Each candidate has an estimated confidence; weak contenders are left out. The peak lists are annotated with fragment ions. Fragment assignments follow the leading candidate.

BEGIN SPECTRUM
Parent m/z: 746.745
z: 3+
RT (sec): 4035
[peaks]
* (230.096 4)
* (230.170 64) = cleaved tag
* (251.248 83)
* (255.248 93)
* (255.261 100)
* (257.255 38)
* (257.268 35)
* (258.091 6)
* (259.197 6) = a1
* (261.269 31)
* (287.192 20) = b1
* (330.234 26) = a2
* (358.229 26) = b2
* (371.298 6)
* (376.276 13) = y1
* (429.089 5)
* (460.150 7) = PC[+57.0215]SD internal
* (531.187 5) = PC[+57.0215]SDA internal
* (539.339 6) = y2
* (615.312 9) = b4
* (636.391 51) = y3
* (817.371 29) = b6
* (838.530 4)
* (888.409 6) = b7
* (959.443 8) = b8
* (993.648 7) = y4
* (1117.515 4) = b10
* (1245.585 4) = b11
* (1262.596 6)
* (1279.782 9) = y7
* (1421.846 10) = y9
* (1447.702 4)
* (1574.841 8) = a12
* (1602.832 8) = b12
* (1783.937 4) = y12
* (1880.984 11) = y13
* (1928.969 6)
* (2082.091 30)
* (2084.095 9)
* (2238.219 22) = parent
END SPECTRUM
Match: [+229.1629]-GAPC[+57.0215]SDAAGTQK[+229.1629]PYK[+229.1629]
Probability: 0.99
Monoisotopic mass: 2237.2083 Da
Cleavages seen: 12 of 14

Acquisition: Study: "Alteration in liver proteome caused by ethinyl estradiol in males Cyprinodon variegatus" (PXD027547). Species of origin: Cyprinodon variegatus. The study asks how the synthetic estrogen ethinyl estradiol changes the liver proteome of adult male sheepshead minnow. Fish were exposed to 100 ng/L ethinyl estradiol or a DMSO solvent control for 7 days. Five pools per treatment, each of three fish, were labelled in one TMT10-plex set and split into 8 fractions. Conditions of this sample: run type: fraction series; material: liver; sex: male; TMT mix: 5 ethinyl estradiol 100 ng/L pools and 5 solvent control (DMSO) pools; time: 7 days exposure. Proteolytic enzyme: trypsin. Spectrometer: LTQ Orbitrap Elite.